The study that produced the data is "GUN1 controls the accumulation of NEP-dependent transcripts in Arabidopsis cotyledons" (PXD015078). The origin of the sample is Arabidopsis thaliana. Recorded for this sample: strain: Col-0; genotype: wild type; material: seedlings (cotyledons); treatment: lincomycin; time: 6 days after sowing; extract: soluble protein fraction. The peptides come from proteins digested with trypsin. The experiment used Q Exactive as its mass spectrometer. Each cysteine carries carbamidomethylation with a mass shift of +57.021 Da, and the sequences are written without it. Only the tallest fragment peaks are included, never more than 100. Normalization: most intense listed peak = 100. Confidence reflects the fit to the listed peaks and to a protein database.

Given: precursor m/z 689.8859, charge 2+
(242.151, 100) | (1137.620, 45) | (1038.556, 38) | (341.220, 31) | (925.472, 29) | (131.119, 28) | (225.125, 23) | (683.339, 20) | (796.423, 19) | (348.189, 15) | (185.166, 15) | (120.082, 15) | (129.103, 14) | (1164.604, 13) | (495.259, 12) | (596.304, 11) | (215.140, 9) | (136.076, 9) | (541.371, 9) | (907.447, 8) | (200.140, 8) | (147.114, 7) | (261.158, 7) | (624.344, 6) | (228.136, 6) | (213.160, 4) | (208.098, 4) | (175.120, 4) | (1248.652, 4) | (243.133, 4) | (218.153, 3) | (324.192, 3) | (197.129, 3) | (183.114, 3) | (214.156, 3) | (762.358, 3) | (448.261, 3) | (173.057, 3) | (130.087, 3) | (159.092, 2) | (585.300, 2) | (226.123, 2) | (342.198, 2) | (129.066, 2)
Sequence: IQVIELSTFSNK
Confidence in the match: confident
Other contenders: none
PTMs: none; Formula: C62H103N15O20; Precursor mass error: +5.0 ppm; Explained intensity: 82%; Bond coverage: 10 of 11; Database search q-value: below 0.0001; Protein match: Ribosomal RNA small subunit methyltransferase G (At2g45990, A0A178W200); Organism: Arabidopsis thaliana; Neutral mass: 1377.757 Da
Interpreted peaks: 120.082 -> immonium F; 129.103 -> y1-H2O; 130.087 -> y1-NH3; 147.114 -> y1; 185.166 -> int VI-CO; 200.140 -> int QV-CO; 213.160 -> int VI; 214.156 -> a2; 215.140 -> int IE-CO; 225.125 -> b2-NH3; 228.136 -> int QV; 242.151 -> b2; 243.133 -> int IE; 261.158 -> y2; 324.192 -> b3-NH3; 341.220 -> b3; 348.189 -> y3; 495.259 -> y4; 596.304 -> y5; 624.344 -> y11-H2O^2; 683.339 -> y6; 796.423 -> y7; 925.472 -> y8; 1038.556 -> y9; 1137.620 -> y10; 1248.652 -> y11-NH3